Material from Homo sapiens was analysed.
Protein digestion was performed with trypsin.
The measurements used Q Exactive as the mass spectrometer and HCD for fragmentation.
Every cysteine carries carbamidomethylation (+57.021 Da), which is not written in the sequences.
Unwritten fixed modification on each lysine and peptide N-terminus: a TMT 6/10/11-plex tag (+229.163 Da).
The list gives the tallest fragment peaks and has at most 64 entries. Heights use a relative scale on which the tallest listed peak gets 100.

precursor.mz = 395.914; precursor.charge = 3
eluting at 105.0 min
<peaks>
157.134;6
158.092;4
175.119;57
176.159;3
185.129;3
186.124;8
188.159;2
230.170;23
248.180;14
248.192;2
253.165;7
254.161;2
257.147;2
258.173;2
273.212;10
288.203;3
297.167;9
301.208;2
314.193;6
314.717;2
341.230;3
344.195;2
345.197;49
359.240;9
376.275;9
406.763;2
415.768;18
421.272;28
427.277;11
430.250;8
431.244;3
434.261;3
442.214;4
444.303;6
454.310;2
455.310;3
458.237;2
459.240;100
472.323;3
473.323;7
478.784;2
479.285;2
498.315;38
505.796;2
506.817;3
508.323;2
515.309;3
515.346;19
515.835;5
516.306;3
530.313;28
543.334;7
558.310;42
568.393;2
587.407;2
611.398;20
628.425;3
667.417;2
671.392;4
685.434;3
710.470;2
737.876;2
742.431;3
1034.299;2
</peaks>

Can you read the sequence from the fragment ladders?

The 3+ precursor ion, m/z 395.914, has neutral mass 1184.720 Da.

y series, read from the C-terminus, starting from water plus a proton (19.018):
y1 175.119: +156.101 = R
y2 288.203: +113.084 = L/I
y3 444.303: +156.100 = R
y4 515.346: +71.043 = A
y5 628.425: +113.079 = L/I
Gap between the last y ion and the whole peptide (MH+): 557.30 = an open gap

b ladder from the N-terminus, baseline proton = 1.007:
b ion 558.310: +557.303 = an open gap
b ion 671.392: +113.082 = L/I
b ion 742.431: +71.039 = A
Last b ion to whole peptide (MH+, less water): 425.29 = an open gap

The steps fix [557.303 Da]LARLR, where a mass stands for residues that they leave open. L = Leu or Ile.

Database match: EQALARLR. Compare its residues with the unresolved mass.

- [+229.1629]-EQA: calculated 557.301, observed 557.303
Peptide mass: 1184.719 Da (calculated).

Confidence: 0.95
What each peak is:
* 158.092 = y1-NH3
* 175.119 = y1
* 230.170 = intact tag
* 258.173 = y4(2+)
* 288.203 = y2
* 314.717 = y5(2+)
* 341.230 = LAR internal
* 427.277 = y3-NH3
* 444.303 = y3
* 454.310 = LARL internal
* 498.315 = y4-NH3
* 515.346 = y4
* 530.313 = a3
* 558.310 = b3
* 611.398 = y5-NH3
* 628.425 = y5
* 671.392 = b4
* 742.431 = b5